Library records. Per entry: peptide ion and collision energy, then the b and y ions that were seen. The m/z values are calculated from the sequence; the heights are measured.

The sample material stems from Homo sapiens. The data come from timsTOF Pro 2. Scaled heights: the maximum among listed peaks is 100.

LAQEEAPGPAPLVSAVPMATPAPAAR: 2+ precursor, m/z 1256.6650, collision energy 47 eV
414.246 100 y(4)
582.336 10 y(6)
642.309 26 b(6)
683.383 51 y(7)
739.362 49 b(7)
754.421 52 y(8)
796.384 81 b(8)
885.461 10 y(9)
964.473 41 b(10)
982.514 78 y(10)

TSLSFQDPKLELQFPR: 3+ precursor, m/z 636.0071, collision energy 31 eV
272.172 14 y(2)
302.171 13 b(3)
389.203 34 b(4)
419.240 2 y(3)
515.806 21 y(8)^2
536.271 7 b(5)
547.299 9 y(4)
559.298 11 b(10)^2
564.332 62 y(9)^2
621.846 16 y(10)^2
623.819 8 b(11)^2
660.383 5 y(5)
664.330 11 b(6)
685.875 21 y(11)^2
759.409 30 y(12)^2
779.357 10 b(7)
789.425 14 y(6)
802.925 96 y(13)^2
817.925 10 b(14)^2
859.467 100 y(14)^2
902.509 23 y(7)
902.983 42 y(15)^2
1004.505 10 b(9)
1030.604 4 y(8)
1117.589 2 b(10)
1127.657 10 y(9)
1242.684 11 y(10)
1370.743 6 y(11)
1604.843 6 y(13)

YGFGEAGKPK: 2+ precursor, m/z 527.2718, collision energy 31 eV
221.092 9 b(2)
368.160 25 b(3)
372.261 20 y(3)
425.182 25 b(4)
429.282 16 y(4)
500.319 16 y(5)
629.362 26 y(6)
686.383 43 y(7)
810.378 15 b(8)
833.452 27 y(8)
890.473 100 y(9)
907.431 15 b(9)

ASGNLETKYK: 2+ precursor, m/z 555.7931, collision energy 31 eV
310.176 63 y(2)
330.141 22 b(4)
438.271 21 y(3)
443.225 59 b(5)
539.319 35 y(4)
572.267 30 b(6)
668.361 100 y(5)
781.445 75 y(6)
801.410 30 b(8)
895.488 62 y(7)
952.510 57 y(8)
964.473 25 b(9)
1039.542 33 y(9)

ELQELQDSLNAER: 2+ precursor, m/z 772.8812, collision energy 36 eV
243.134 31 b(2)
304.162 25 y(2)
371.193 40 b(3)
375.199 40 y(3)
489.242 29 y(4)
500.235 80 b(4)
602.326 33 y(5)
613.319 31 b(5)
689.358 71 y(6)
741.378 30 b(6)
804.385 100 y(7)
856.405 22 b(7)
932.443 65 y(8)
943.437 6 b(8)
1045.527 52 y(9)
1056.521 31 b(9)
1174.570 20 y(10)
1241.601 17 b(11)
1302.628 24 y(11)

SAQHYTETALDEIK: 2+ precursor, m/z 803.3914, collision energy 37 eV
260.197 61 y(2)
389.239 49 y(3)
424.194 43 b(4)
504.266 63 y(4)
587.257 52 b(5)
617.350 7 y(5)
688.305 28 b(6)
688.388 22 y(6)
789.435 41 y(7)
817.348 100 b(7)
918.395 62 b(8)
918.478 53 y(8)
989.432 43 b(9)
1019.526 38 y(9)
1102.516 44 b(10)
1182.589 52 y(10)
1217.543 40 b(11)
1319.648 25 y(11)
1346.586 25 b(12)
1459.670 34 b(13)

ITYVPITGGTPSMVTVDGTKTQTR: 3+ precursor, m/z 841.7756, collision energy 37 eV
378.202 25 b(3)
477.271 58 b(4)
574.324 14 b(5)
668.848 30 y(12)^2
687.408 7 b(6)
760.891 19 y(14)^2
788.455 16 b(7)
791.437 17 y(7)
811.414 10 y(15)^2
839.925 8 y(16)^2
845.477 2 b(8)
868.436 20 y(17)^2
906.464 7 y(8)
918.960 11 y(18)^2
975.502 11 y(19)^2
1003.546 12 b(10)
1005.532 5 y(9)
1024.028 100 y(20)^2
1073.562 17 y(21)^2
1106.580 10 y(10)
1155.094 9 y(22)^2
1520.774 9 y(14)

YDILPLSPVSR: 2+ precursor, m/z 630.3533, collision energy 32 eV
279.098 26 b(2)
392.182 11 b(3)
458.272 5 y(4)
505.266 18 b(4)
545.304 5 y(5)
755.441 100 y(7)
868.525 19 y(8)

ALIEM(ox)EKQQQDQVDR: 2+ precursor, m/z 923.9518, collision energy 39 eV
298.213 100 b(3)
517.273 38 y(4)
632.300 87 y(5)
760.358 58 y(6)
831.428 75 b(7)
888.417 26 y(7)
959.487 58 b(8)
1087.545 28 b(9)
1144.571 57 y(9)

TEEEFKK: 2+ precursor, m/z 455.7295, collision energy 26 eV
231.098 18 b(2)
360.140 22 b(3)
422.276 26 y(3)
489.183 27 b(4)
551.319 36 y(4)
636.251 4 b(5)
680.361 100 y(5)
764.346 14 b(6)
809.404 43 y(6)